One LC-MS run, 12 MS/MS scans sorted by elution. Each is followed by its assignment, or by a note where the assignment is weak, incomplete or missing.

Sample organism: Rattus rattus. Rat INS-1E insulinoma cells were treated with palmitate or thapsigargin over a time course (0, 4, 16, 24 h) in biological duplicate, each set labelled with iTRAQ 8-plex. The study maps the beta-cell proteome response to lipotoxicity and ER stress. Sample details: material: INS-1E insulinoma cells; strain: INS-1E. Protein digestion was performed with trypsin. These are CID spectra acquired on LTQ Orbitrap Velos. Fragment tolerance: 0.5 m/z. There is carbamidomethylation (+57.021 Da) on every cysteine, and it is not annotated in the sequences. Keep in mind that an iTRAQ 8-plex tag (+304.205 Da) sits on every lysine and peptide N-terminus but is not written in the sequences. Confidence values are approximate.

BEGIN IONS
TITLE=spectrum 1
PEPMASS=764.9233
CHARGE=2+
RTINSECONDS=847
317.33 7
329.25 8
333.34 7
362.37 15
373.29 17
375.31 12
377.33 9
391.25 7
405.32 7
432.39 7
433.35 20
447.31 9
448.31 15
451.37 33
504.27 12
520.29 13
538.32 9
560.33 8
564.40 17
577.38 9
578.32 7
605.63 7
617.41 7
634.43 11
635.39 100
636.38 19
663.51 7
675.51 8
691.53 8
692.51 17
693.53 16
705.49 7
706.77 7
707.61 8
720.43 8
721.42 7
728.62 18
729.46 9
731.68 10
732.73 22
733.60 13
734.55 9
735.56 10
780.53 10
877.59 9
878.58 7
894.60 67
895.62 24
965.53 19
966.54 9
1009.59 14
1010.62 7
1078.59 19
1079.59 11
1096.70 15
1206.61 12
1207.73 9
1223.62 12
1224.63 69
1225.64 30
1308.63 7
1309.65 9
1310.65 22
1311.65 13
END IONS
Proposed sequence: GASN[Deamidated]NSEIK
Confidence: more likely than not, 80%
Other contenders: GASNN[Deamidated]SEIK, less likely, 20%
These differ only in where the modification sits.
Assigned peaks, taking the likeliest candidate: y1 = 451.37 | y2 = 564.40 | y3 = 693.53 | y4 = 780.53 | y5 = 894.60 | y6 = 1009.59 | y7 = 1096.70 | b1 = 362.37 | b2 = 433.35 | b3 = 520.29 | b4 = 635.39 | b7 = 965.53 | b8 = 1078.59 | y3-H2O = 675.51 | y5-NH3 = 877.59 | b4-H2O = 617.41 | a2 = 405.32 | b4 isotope = 636.38 | y5 isotope = 895.62 | b7 isotope = 966.54 | y6 isotope = 1010.62

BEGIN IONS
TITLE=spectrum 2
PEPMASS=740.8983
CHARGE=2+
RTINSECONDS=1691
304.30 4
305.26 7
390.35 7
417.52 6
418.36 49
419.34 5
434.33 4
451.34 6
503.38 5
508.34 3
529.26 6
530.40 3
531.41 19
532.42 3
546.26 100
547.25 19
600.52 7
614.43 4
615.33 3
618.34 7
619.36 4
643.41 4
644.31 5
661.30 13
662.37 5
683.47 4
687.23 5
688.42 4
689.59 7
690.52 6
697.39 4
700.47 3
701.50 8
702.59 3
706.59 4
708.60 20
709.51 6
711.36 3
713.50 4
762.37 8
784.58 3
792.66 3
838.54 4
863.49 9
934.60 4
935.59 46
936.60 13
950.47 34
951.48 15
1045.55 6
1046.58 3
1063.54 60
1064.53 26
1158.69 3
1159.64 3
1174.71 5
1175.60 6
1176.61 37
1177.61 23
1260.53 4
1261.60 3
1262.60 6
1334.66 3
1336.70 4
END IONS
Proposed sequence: IISTTN[Deamidated]GGQER
Confidence: highly likely, 95%
Mods: deamidation on N6 | Chemical formula: C54[13C]7H105N18[15N]O23 | Precursor error: -1.0 ppm | Source protein: Amine oxidase [flavin-containing] B (Maob, P19643) | Order not shown by the fragments: G7-Q9, E10-R11
Assigned peaks: y2 = 304.30 | y5 = 546.26 | y6 = 661.30 | y7 = 762.37 | y8 = 863.49 | y9 = 950.47 | y10 = 1063.54 | b1 = 418.36 | b2 = 531.41 | b3 = 618.34 | b6 = 935.59 | y5-NH3 = 529.26 | y6-NH3 = 644.31 | y10-H2O = 1045.55 | b3-H2O = 600.52 | b4-H2O = 701.50 | a1 = 390.35 | a2 = 503.38 | b1 isotope = 419.34 | y5 isotope = 547.25 | y6 isotope = 662.37 | b4-H2O isotope = 702.59 | b6 isotope = 936.60 | y9 isotope = 951.48 | y10 isotope = 1064.53

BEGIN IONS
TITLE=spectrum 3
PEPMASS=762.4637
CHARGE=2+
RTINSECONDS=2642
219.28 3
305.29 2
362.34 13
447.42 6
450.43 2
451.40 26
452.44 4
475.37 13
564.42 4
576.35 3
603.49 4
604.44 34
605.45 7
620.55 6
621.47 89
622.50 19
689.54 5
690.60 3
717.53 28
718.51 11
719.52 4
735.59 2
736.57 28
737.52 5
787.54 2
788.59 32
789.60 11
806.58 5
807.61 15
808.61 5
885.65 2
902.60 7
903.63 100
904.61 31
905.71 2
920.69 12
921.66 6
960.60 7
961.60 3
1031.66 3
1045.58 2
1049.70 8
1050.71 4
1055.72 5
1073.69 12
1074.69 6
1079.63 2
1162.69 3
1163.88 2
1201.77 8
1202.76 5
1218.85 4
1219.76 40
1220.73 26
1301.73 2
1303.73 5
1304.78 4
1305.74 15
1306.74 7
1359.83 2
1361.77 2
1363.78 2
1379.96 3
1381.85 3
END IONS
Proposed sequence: GLELAN[Deamidated]GIK
Confidence: almost certain, 99%
Mods: deamidation on N6 | Chemical formula: C54[13C]14H118N16[15N]2O20 | Precursor error: -3.4 ppm | Source protein: Insulin-degrading enzyme (Ide, P35559) | Order not shown by the fragments: none
Assigned peaks: y1 = 451.40 | y2 = 564.42 | y3 = 621.47 | y4 = 736.57 | y5 = 807.61 | y6 = 920.69 | y7 = 1049.70 | y8 = 1162.69 | b1 = 362.34 | b2 = 475.37 | b3 = 604.44 | b4 = 717.53 | b5 = 788.59 | b6 = 903.63 | b7 = 960.60 | b8 = 1073.69 | y3-H2O = 603.49 | y6-H2O = 902.60 | y7-H2O = 1031.66 | b6-H2O = 885.65 | b8-H2O = 1055.72 | a2 = 447.42 | a4 = 689.54 | y1 isotope = 452.44 | b3 isotope = 605.45 | y3 isotope = 622.50 | b4 isotope = 718.51 | y4 isotope = 737.52 | b5 isotope = 789.60 | y5 isotope = 808.61 | b6 isotope = 904.61 | y6 isotope = 921.66 | b7 isotope = 961.60 | y7 isotope = 1050.71 | b8 isotope = 1074.69 | y8 isotope = 1163.88

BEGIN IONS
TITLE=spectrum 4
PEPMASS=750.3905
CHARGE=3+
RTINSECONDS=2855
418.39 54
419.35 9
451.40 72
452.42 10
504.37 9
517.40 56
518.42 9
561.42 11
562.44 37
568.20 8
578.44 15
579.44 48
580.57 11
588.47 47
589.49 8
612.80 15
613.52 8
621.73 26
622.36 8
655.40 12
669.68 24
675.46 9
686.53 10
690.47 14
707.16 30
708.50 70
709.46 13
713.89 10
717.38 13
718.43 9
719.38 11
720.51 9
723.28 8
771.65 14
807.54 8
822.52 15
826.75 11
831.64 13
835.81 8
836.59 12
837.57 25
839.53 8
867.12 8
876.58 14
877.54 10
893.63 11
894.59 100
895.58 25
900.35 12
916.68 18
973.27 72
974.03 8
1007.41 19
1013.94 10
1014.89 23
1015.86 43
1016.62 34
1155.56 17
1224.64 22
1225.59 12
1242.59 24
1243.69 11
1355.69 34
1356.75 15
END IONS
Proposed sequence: IVASM[Oxidation]W[Dioxidation]DSLGEEQK
Confidence: highly likely, 90%
Mods: oxidation on M5 and dioxidation on W6 | Chemical formula: C83[13C]14H157N23[15N]2O33S | Precursor error: -0.4 ppm | Order not shown by the fragments: W6-D7
Assigned peaks: y1 = 451.40 | y2 = 579.44 | y3 = 708.50 | y4 = 837.57 | y5 = 894.59 | y6++ = 504.37 | y11++ = 831.64 | y12++ = 867.12 | y13++ = 916.68 | b1 = 418.39 | b2 = 517.40 | b3 = 588.47 | b4 = 675.46 | b5 = 822.52 | b7 = 1155.56 | b7++ = 578.44 | b8 = 1242.59 | b9 = 1355.69 | b10++ = 707.16 | b11++ = 771.65 | y2-H2O = 561.42 | y2-NH3 = 562.44 | y3-H2O = 690.47 | b8-H2O = 1224.64 | b1 isotope = 419.35 | y1 isotope = 452.42 | b2 isotope = 518.42 | y2 isotope = 580.57 | b3 isotope = 589.49 | y3 isotope = 709.46 | y5 isotope = 895.58 | b8-H2O isotope = 1225.59 | b8 isotope = 1243.69 | b9 isotope = 1356.75

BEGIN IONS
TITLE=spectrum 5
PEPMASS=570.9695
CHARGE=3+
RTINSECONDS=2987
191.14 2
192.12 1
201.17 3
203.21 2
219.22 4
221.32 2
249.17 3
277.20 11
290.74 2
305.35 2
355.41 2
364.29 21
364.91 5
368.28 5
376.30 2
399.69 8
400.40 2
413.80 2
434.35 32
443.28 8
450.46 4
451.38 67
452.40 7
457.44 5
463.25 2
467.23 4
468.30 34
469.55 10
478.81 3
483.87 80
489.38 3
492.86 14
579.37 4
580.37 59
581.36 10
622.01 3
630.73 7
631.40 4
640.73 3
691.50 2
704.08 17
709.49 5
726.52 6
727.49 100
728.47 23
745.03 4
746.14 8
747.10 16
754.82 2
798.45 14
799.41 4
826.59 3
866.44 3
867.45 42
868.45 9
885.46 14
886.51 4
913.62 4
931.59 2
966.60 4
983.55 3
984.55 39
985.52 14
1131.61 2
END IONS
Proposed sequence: unknown

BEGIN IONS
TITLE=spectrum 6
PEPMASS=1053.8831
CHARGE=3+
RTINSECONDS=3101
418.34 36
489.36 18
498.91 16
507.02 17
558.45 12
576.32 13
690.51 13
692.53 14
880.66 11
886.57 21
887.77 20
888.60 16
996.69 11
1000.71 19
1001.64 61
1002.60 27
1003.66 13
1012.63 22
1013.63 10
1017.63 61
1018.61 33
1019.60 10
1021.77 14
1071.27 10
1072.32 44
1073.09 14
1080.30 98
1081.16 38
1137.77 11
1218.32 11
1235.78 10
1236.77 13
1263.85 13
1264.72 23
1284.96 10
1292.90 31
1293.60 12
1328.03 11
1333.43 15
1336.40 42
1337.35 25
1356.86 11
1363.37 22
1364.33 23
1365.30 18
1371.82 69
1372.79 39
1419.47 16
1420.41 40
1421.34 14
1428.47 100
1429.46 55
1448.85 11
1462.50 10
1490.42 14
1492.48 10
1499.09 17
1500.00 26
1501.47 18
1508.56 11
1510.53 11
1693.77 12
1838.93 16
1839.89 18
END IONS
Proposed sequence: none found

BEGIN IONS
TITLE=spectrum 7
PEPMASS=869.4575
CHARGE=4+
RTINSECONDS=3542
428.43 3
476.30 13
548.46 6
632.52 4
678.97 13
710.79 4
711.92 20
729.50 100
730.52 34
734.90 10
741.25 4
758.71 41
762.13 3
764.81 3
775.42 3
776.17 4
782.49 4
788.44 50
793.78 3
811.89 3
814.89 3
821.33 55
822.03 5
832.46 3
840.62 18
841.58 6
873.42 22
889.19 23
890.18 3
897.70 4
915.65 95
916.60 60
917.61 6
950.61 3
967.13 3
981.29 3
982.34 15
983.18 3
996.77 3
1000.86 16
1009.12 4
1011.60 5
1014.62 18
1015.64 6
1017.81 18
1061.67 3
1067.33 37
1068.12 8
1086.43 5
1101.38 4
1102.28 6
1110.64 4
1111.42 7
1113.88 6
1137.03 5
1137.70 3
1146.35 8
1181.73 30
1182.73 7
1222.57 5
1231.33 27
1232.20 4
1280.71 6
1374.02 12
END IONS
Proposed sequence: ILT[Dehydrated]VEDHYYEGGIGEAVSAAVVGEPGVTVTR
Confidence: about even, 45%
Other contenders: ILTVED[Dehydrated]HYYEGGIGEAVSAAVVGEPGVTVTR, less likely, 30%; ILTVE[Dehydrated]DHYYEGGIGEAVSAAVVGEPGVTVTR, less likely, 10%
These differ only in where the modification sits.
Source protein: Transketolase (Tkt, A0ABK0LTY1)
Assigned peaks, taking the likeliest candidate: y4 = 476.30 | y6 = 632.52 | y7 = 729.50 | y9 = 915.65 | y10 = 1014.62 | y11 = 1113.88 | y17++ = 821.33 | b13++ = 889.19 | b16++ = 1017.81 | b17++ = 1067.33 | b18++ = 1110.64 | b19++ = 1146.35 | b20++ = 1181.73 | b21++ = 1231.33 | b22++ = 1280.71 | b24++ = 1374.02 | b15++ or y29+++ = 982.34 | y7 isotope = 730.52 | y9 isotope = 916.60 | y10 isotope = 1015.64

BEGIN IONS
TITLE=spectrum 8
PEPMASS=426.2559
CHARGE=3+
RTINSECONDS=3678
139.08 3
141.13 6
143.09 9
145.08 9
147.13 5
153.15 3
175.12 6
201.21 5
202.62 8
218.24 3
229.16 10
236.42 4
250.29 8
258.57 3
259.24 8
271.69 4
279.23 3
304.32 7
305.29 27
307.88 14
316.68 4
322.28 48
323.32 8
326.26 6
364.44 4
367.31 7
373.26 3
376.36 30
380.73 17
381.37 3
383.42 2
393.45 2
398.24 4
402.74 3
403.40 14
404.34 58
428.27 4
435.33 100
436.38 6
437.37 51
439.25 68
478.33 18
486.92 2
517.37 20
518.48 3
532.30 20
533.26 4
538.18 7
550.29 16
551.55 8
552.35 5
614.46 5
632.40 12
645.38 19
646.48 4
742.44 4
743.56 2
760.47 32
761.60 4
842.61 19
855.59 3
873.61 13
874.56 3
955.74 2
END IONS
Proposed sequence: unassigned

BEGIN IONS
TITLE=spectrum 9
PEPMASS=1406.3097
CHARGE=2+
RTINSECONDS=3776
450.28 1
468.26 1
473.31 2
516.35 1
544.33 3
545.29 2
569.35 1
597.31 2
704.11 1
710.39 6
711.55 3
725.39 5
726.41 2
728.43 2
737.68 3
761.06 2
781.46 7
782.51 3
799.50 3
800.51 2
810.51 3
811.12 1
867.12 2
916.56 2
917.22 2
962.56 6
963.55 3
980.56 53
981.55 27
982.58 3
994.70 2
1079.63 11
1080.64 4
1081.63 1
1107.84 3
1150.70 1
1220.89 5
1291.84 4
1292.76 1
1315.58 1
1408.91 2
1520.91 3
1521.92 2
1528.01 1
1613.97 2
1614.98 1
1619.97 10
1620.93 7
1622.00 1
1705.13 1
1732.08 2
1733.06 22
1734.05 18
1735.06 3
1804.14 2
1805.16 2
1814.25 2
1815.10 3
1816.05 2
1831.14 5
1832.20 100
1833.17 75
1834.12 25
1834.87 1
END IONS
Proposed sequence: KGTVLLADNVIVPGTPDFLAY
Confidence: almost certain, 99%
Mods: only the fixed ones | Chemical formula: C117[13C]14H211N29[15N]2O36 | Precursor error: +0.2 ppm | Source protein: Catechol O-methyltransferase (Comt, P22734) | Order not shown by the fragments: G2-V4, A7-V10, P13-T15, P16-Y21
Assigned peaks: y6 = 725.39 | y9 = 980.56 | y10 = 1079.63 | b1 = 737.68 | b4 = 994.70 | b5 = 1107.84 | b6 = 1220.89 | b10 = 1619.97 | b11 = 1733.06 | b12 = 1832.20 | y9-H2O = 962.56 | b12-H2O = 1814.25 | b12-NH3 = 1815.10 | a12 = 1804.14 | y6 isotope = 726.41 | y9 isotope = 981.55 | y10 isotope = 1080.64 | b10 isotope = 1620.93 | b11 isotope = 1734.05 | b12-NH3 isotope = 1816.05 | b12 isotope = 1833.17

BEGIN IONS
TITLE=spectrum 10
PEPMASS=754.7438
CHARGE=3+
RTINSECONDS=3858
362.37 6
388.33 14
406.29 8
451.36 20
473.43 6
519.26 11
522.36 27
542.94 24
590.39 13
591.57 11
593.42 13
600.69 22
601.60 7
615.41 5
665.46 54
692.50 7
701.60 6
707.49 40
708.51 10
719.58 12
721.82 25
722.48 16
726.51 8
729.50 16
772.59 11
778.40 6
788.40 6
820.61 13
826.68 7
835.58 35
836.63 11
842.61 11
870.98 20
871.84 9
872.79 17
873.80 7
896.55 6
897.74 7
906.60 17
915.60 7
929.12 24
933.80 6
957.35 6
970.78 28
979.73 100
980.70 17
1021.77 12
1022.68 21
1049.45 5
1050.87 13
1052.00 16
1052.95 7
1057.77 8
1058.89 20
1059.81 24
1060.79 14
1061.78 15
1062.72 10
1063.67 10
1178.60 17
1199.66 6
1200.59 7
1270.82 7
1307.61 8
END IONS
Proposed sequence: TIAECLADELINAAK, carrying a sodium ion in place of a proton (+21.982 Da) at an undetermined site
Confidence: highly likely, 90%
Source protein: Small ribosomal subunit protein uS7 (Rps5, F7FP79)
Assigned peaks: y1 = 451.36 | y2 = 522.36 | y3 = 593.42 | y4 = 707.49 | y5 = 820.61 | y6 = 933.80 | y8 = 1199.66 | y9 = 1270.82 | y10++ = 692.50 | y11++ = 772.59 | y13++ = 872.79 | y14++ = 929.12 | b1 = 406.29 | b2 = 519.26 | b3 = 590.39 | b4 = 719.58 | b7 = 1063.67 | b8 = 1200.59 | b9++ = 665.46 | b10++ = 721.82 | b11++ = 778.40 | b12++ = 835.58 | b13++ = 870.98 | b14++ = 906.60 | y6-H2O = 915.60 | b12-H2O++ = 826.68 | y8++ or b8++ = 600.69 | y4 isotope = 708.51

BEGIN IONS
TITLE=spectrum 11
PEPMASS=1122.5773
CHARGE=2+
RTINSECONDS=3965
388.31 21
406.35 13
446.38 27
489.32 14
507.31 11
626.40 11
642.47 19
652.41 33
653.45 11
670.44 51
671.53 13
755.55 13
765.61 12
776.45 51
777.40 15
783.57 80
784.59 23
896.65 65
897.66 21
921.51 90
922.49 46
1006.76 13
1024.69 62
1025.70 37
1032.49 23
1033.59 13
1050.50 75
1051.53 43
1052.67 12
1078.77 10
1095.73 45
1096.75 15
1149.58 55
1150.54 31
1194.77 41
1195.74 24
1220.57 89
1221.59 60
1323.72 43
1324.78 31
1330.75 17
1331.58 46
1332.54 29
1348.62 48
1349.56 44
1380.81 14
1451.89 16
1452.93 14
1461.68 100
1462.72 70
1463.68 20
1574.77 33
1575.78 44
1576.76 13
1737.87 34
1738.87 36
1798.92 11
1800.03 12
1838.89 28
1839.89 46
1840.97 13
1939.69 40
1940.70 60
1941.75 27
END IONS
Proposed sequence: TTYILQAVEGAW[Dioxidation]EGVDR
Confidence: highly likely, 90%
Mods: dioxidation on W12 | Chemical formula: C92[13C]7H154N25[15N]O33 | Precursor error: +1.1 ppm | Source protein: Activating signal cointegrator 1 complex subunit 2 (Ascc2, A0A8I6ANY1) | Order not shown by the fragments: W12-E13, G14-R17
Assigned peaks: y4 = 446.38 | y8 = 921.51 | y9 = 1050.50 | y10 = 1149.58 | y11 = 1220.57 | y12 = 1348.62 | y13 = 1461.68 | y14 = 1574.77 | y15 = 1737.87 | y16 = 1838.89 | b1 = 406.35 | b2 = 507.31 | b3 = 670.44 | b4 = 783.57 | b5 = 896.65 | b6 = 1024.69 | b7 = 1095.73 | b8 = 1194.77 | b9 = 1323.72 | b10 = 1380.81 | b11 = 1451.89 | b13 = 1798.92 | y9-H2O = 1032.49 | y12-H2O = 1330.75 | b2-H2O = 489.32 | b3-H2O = 652.41 | b4-H2O = 765.61 | b6-H2O = 1006.76 | b7-NH3 = 1078.77 | a3 = 642.47 | a4 = 755.55 | b3-H2O isotope = 653.45 | b3 isotope = 671.53 | b4 isotope = 784.59 | b5 isotope = 897.66 | y8 isotope = 922.49 | b6 isotope = 1025.70 | y9-H2O isotope = 1033.59 | y9 isotope = 1051.53 | b7 isotope = 1096.75 | y10 isotope = 1150.54 | b8 isotope = 1195.74 | y11 isotope = 1221.59 | b9 isotope = 1324.78 | y12 isotope = 1349.56 | b11 isotope = 1452.93 | y13 isotope = 1462.72 | y15 isotope = 1738.87 | b13 isotope = 1800.03

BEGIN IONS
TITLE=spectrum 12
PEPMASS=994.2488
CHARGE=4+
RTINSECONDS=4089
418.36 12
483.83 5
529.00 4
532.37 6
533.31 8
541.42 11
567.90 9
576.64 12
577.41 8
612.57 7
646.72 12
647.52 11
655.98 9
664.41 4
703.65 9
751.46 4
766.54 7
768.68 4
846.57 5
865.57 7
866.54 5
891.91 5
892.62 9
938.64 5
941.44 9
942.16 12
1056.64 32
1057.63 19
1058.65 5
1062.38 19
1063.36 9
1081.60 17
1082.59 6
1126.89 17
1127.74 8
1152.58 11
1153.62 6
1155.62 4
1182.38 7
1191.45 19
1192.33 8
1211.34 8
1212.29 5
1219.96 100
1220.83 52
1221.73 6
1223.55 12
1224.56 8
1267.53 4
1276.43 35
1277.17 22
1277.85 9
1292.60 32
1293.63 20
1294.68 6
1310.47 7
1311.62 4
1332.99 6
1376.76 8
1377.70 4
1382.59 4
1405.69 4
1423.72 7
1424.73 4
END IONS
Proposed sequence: LDW[Dioxidation]NTDAASLIGEELQVDFLDHVPLTTHNFAR
Confidence: highly likely, 90%
Mods: dioxidation on W3 | Chemical formula: C170[13C]7H269N46[15N]O57 | Precursor error: -3.5 ppm | Source protein: RAF proto-oncogene serine/threonine-protein kinase (Raf1, P11345) | Order not shown by the fragments: T5-D6, L15-D21, P24-L25, T26-R32
Assigned peaks: y7 = 846.57 | y9 = 1056.64 | y9++ = 529.00 | y10 = 1155.62 | y11 = 1292.60 | y18++ = 1062.38 | y19++ = 1126.89 | y20++ = 1191.45 | y21++ = 1219.96 | y22++ = 1276.43 | b1 = 418.36 | b2 = 533.31 | b3 = 751.46 | b4 = 865.57 | b6 = 1081.60 | b6++ = 541.42 | b7 = 1152.58 | b8 = 1223.55 | b9++ = 655.98 | b10 = 1423.72 | b10-H2O = 1405.69 | y16++ or y8-H2O = 941.44 | b4 isotope = 866.54 | y9 isotope = 1057.63 | b6 isotope = 1082.59 | b7 isotope = 1153.62 | b8 isotope = 1224.56 | b10 isotope = 1424.73